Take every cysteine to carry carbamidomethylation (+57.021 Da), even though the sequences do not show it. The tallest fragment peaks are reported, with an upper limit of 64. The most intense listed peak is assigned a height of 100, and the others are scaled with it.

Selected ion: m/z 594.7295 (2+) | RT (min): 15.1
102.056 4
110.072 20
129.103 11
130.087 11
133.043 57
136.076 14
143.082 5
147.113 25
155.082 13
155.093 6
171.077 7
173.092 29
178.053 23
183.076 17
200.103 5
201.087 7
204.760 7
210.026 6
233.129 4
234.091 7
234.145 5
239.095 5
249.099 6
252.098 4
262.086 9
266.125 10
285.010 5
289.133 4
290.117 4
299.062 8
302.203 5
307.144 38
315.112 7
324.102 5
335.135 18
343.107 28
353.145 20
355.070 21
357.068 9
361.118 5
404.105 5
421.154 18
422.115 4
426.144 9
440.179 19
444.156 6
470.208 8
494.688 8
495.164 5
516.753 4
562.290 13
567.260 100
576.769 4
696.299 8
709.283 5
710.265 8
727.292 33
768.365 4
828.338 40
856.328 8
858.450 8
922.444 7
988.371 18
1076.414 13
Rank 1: EACTCPYCK
Match confidence: very strong
Mods: only the fixed ones
Formula: C47H73N13O17S3
Calculated monoisotopic mass: 1187.4410 Da
Intensity explained: 62%
Bonds covered: 7 of 8
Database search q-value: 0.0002
Organism: Homo sapiens
Measured neutral mass: 1187.444 Da
Labelled peaks: y4 567.260; immonium C(cam) 133.043; y6 828.338; y2 307.144; y5 727.292; a2 173.092; b3-H2O 343.107; y1 147.113; y7 988.371; int. CPY 421.154; b2-H2O 183.076; immonium Y 136.076; y1-H2O 129.103; y1-NH3 130.087; int. CT 262.086; y3 470.208; y5-NH3 710.265; y7++ 494.688; b2 201.087; int. CT-CO 234.091; b4-H2O 444.156; b3 361.118; int. YC 324.102; int. CTC-H2O 404.105; y2-H2O 289.133; a1 102.056; int. CTC 422.115; y2-NH3 290.117

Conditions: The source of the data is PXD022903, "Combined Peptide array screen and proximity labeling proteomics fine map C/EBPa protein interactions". Sample source (organism): Homo sapiens. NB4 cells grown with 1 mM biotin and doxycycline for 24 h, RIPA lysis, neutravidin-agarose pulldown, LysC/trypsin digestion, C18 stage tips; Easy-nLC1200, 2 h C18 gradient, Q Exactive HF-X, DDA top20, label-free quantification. Sample conditions: strain: NB4; material: cells; extract: neutravidin pulldown of biotinylated proteins; method: BioID, label-free DDA, Q Exactive HF-X. Digestion of the proteins employed trypsin. The data were collected using HCD fragmentation.